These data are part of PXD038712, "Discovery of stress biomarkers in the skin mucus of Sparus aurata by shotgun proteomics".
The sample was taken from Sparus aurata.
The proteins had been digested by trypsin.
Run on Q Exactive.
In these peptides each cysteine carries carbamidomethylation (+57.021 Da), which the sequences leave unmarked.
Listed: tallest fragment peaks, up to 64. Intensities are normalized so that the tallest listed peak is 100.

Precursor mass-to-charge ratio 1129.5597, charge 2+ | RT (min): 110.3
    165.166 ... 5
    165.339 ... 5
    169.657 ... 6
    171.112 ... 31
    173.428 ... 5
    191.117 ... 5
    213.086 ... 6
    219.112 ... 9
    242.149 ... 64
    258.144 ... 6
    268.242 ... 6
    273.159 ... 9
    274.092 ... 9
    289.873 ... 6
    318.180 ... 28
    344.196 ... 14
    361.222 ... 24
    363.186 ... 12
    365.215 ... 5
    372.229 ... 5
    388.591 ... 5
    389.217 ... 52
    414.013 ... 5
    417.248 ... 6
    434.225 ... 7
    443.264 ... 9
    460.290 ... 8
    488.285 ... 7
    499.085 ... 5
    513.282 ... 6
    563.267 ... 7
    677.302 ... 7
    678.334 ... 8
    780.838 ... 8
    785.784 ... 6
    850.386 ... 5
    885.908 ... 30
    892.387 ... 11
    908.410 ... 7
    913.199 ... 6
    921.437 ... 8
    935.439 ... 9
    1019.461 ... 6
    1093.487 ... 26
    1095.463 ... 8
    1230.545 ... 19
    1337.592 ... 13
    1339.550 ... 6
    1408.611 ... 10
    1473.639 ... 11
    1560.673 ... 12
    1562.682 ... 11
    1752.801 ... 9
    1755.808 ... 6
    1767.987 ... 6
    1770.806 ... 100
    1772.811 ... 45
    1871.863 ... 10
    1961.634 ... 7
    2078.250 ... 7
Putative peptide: no peptide assigned